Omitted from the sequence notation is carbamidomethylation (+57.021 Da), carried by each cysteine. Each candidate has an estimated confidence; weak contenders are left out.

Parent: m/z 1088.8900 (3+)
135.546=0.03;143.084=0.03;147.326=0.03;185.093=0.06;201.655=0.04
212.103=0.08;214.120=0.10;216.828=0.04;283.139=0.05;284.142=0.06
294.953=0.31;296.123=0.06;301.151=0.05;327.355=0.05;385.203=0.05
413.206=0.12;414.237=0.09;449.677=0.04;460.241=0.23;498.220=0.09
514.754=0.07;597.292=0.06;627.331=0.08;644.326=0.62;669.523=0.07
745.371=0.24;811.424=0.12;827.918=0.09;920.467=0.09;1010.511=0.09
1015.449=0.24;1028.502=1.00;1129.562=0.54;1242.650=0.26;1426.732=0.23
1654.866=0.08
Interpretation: AAALSPMSAATLGGLNPSPSEVITPWTPSPSEK
Posterior probability: 90%
Next best: -
Modified residues: none
Monoisotopic mass: 3263.6384 Da
Precursor error: +3.0 ppm
Intensity explained: 76%
Protein match: Smoothelin-like protein 2 (SMTNL2, Q2TAL5)
Protein positions: 213-245
Organism: Homo sapiens
Precursor neutral mass: 3263.648 Da
Annotation: 143.08 (b2), 185.09 (int. SP), 212.10 (int. NP), 214.12 (b3), 284.14 (int. PW), 413.21 (int. PSEV), 414.24 (b5), 460.24 (y4), 498.22 (int. PSPSE), 514.75 (y9(2+)), 597.29 (int. PSPSEV), 627.33 (int. PSEVIT), 644.33 (y6), 745.37 (y7), 827.92 (y15(2+)), 1010.51 (y9-18), 1028.50 (y9), 1129.56 (y10), 1242.65 (y11), 1426.73 (b16)

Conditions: Derived from Homo sapiens. Fragmentation mode: HCD.